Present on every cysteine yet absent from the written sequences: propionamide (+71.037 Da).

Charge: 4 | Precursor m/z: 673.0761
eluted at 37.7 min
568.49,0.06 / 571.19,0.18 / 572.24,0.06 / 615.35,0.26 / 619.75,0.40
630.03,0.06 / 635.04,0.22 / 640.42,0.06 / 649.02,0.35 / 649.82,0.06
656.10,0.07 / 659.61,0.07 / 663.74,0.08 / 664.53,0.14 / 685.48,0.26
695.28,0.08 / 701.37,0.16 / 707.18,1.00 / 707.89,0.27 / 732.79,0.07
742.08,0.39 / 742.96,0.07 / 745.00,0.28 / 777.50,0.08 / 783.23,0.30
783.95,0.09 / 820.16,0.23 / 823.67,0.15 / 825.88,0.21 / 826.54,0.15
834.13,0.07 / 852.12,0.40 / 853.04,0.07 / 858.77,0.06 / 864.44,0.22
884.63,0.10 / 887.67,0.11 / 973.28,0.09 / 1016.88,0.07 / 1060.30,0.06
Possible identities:
  VDQDLSSGNAGYLTGASHEDLQAGRK (prob. 0.99)
Formula: C111H177N35O43
Calculated mass: 2688.2739 Da
Precursor error: +0.5 ppm
Explained intensity: 58%
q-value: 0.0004
Observed mass: 2688.275 Da
Order not shown by the fragments: D4-L5, G8-A10, G15-K26
Fragment assignments: {"y21+++": 707.18, "y16++": 852.12, "y14++": 742.08, "y19+++": 649.02, "y23+++": 783.23, "y13++": 685.48, "y12++": 635.04, "y25+++": 864.44, "y24+++": 825.88, "b5": 571.19, "y15++": 823.67, "y17++ or b18++": 887.67, "y19++": 973.28, "b5 isotope": 572.24, "y21++": 1060.30, "y16+++": 568.49, "b6-H2O": 640.42}

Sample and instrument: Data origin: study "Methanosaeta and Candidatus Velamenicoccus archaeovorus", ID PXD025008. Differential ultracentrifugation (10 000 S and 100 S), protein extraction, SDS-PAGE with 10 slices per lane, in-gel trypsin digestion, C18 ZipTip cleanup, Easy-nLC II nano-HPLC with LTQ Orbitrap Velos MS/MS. The sample: run type: fraction series; organism: Methanosaeta and Candidatus Velamenicoccus archaeovorus (enrichment culture); material: cells; medium: methanogenic medium with limonene as carbon source; fraction: gel slice 10. Proteins were cut into peptides with trypsin. Mass spectrometer: LTQ Orbitrap Velos. Fragmentation method: CID. MS2 resolution: low (0.5 m/z tolerance).